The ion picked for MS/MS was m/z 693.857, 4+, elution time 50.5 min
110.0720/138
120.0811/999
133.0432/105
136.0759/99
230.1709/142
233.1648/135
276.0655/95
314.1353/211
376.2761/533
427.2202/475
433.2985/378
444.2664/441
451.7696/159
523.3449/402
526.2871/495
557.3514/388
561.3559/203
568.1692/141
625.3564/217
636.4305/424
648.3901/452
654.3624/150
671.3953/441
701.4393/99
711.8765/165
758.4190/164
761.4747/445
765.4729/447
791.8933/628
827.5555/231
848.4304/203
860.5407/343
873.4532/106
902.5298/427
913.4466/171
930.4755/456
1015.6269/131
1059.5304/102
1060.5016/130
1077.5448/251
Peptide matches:
1. [TMT6plex]-VDLNSN[Deamidated]GFIC[Carbamidomethyl]DYELHELFK[TMT6plex], 98%
Modifications: a TMT 6/10/11-plex tag on the N-terminus, deamidation on N6, carbamidomethylation on C10 and a TMT 6/10/11-plex tag on K19
Formula: C120[13C]8H192N26[15N]2O38S
Monoisotopic mass: 2771.3882 Da
Share of listed intensity explained: 66%
Bond coverage: 15 of 18
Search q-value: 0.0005
Protein: Plastin-3 (Pls3, Q63598)
Protein positions: 24-42
Residues the ladder does not order: V1-D2, Y12-L14
Ions assigned: Imm-H (110.0720), Imm-F (120.0811), Imm-C(cam) (133.0432), Imm-Y (136.0759), whole tag (230.1709), internal C[Carbamidomethyl]D (276.0655), y_1 (376.2761), b_2 (444.2664), y_5++ (451.7696), y_2 (523.3449), b_3 (557.3514), internal C[Carbamidomethyl]DYE (568.1692), y_3 (636.4305), y_8++ (654.3624), b_4 (671.3953), y_9++ (711.8765), b_5 (758.4190), y_4 (765.4729), y_10++ (791.8933), y_11++ (848.4304), b_6 (873.4532), y_5 (902.5298), b_7-NH3 (913.4466), b_7 (930.4755), b_8-H2O (1059.5304), b_8 (1077.5448)

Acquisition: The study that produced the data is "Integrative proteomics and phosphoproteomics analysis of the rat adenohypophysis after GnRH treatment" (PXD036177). Sampled organism(s): Rattus norvegicus. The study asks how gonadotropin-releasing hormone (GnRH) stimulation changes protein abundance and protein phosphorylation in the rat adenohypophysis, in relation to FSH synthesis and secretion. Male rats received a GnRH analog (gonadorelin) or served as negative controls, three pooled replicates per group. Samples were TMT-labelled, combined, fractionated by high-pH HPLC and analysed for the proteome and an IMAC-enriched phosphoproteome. Experimental condition: material: adenohypophysis; multiplexed conditions: negative control and GnRH (gonadorelin) treated. The digest was prepared with trypsin. Acquisition details: instrument Q Exactive HF, fragmentation HCD.